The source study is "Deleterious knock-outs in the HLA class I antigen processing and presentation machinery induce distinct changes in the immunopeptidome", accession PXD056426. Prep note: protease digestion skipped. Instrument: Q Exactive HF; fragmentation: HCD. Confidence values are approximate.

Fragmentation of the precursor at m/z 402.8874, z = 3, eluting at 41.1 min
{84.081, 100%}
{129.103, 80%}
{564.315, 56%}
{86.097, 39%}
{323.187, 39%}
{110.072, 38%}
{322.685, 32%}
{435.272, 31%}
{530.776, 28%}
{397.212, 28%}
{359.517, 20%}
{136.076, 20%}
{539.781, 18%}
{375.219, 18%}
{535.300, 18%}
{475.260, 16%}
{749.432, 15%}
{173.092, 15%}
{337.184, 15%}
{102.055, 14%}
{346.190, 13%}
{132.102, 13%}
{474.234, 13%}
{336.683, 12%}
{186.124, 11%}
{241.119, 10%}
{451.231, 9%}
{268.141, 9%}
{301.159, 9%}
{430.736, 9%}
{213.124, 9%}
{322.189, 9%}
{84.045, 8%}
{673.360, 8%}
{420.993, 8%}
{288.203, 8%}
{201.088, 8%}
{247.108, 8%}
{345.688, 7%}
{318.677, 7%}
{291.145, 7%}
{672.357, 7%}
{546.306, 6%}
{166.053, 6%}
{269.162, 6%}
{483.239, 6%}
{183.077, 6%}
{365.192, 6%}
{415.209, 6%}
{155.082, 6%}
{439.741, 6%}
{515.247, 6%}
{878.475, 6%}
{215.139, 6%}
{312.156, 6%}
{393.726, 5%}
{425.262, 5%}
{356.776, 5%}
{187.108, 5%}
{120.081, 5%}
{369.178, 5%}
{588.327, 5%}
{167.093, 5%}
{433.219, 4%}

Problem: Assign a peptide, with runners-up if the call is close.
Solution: KEAEGKEFRL
Estimated confidence: 99%

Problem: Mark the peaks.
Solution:
imm(E-H2O)	84.045
imm(K-NH3)	84.081
imm(L/I)	86.097
imm(E)	102.055
imm(F)	120.081
y1	132.102
b2-NH3	241.119
y2	288.203
b3-NH3	312.156
y6²⁺	375.219
precursor-NH3³⁺	397.212
internal EFR-H2O	415.209
y7-H2O²⁺	430.736
internal EFR	433.219
y3	435.272
y7²⁺	439.741
y8²⁺	475.260
b5	515.247
y9-H2O²⁺	530.776
y9²⁺	539.781
y4-H2O	546.306
y4	564.315
y6	749.432
y7	878.475

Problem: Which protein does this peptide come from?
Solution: TBC1 domain family member 31 (TBC1D31, Q96DN5), residues 947 to 956.

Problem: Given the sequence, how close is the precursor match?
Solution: Calculated m/z: 402.8874; error: -0.1 ppm.

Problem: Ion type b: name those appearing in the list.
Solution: b5.